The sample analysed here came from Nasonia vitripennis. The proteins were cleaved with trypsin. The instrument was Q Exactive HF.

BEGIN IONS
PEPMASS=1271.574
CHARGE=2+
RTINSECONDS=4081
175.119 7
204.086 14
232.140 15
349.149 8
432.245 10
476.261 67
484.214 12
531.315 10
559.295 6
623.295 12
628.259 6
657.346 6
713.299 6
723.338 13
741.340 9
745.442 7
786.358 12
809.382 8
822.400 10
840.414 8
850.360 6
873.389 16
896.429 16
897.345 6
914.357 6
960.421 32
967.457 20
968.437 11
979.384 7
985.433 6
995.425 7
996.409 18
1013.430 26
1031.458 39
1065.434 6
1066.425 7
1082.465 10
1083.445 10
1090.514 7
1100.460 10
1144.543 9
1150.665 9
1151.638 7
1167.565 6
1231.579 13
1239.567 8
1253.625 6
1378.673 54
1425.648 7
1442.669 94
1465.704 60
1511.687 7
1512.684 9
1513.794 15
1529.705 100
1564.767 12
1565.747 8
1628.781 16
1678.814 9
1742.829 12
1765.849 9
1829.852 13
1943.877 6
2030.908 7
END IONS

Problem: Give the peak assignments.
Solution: y1 at 175.12, y2 at 232.14, y4 at 476.26, y5 at 623.30, y6 at 786.36, y7 at 873.39, y8 at 960.42, y9 at 1031.46, y10 at 1144.54, y11 at 1231.58, y13 at 1442.67, y14 at 1529.71, y15 at 1628.78, y16 at 1742.83, y17 at 1829.85, y18 at 1943.88, y19 at 2030.91, b4 at 349.15, b9 at 914.36, b10 at 1013.43, b11 at 1100.46, b15 at 1511.69, y5-CH4SO at 559.30, y8-CH4SO at 896.43, y9-CH4SO at 967.46, y13-CH4SO at 1378.67, y13-NH3 at 1425.65, y14-CH4SO at 1465.70, y14-NH3 at 1512.68, y15-CH4SO at 1564.77, y16-CH4SO at 1678.81, y17-CH4SO at 1765.85, b9-NH3 at 897.35, b10-H2O at 995.43, b10-NH3 at 996.41, b11-H2O at 1082.47, b11-NH3 at 1083.45, a10 at 985.43, prec-CH4SO 2+ at 1239.57

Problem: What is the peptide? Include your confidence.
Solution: YAGGYSNSNVSPNSLASSYM[Oxidation]PFGR
Confidence in the match: 0.99
Alternatives: -